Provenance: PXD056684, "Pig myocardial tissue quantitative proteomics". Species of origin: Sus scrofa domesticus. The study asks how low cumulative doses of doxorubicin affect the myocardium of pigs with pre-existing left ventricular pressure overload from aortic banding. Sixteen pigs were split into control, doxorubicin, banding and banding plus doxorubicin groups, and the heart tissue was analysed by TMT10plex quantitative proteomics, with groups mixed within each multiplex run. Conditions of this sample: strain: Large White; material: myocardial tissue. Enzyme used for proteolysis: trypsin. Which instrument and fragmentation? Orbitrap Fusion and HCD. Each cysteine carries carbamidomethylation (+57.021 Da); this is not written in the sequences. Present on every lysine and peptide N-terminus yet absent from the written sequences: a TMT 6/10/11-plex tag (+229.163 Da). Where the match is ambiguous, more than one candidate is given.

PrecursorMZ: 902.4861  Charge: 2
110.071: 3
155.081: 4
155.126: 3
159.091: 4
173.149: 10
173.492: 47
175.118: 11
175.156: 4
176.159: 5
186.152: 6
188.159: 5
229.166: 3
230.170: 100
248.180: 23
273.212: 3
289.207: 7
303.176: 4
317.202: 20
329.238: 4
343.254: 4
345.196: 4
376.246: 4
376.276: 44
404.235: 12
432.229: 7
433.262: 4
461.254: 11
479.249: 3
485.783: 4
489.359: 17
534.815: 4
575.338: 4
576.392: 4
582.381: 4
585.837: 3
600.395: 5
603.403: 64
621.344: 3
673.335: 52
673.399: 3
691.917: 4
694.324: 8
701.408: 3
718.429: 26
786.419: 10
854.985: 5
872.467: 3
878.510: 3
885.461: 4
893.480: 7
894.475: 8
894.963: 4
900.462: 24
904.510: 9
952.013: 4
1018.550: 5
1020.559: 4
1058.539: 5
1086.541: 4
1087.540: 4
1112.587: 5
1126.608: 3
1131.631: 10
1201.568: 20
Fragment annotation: 155.08 (internal GP), 159.09 (imm(W)), 230.17 (intact tag), 289.21 (a1), 317.20 (b1), 376.28 (y1), 404.24 (b2), 433.26 (a3), 461.25 (b3), 489.36 (y2), 603.40 (y3), 673.34 (b5), 701.41 (y4-NH3), 718.43 (y4), 786.42 (b6), 872.47 (a7), 893.48 (prec-H2O^2+), 900.46 (b7), 904.51 (y5), 1018.55 (y6), 1058.54 (a8), 1086.54 (b8), 1087.54 (b8 13C), 1131.63 (y7), 1201.57 (b9)
Possible sequences:
#1 SSGPDLNWN(deam)NLK (0.99)
Elemental formula: C74[13C]8H128N18[15N]2O25 | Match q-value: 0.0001 | Observed mass: 1802.958 Da | Residues whose order the peaks leave open: P4-D5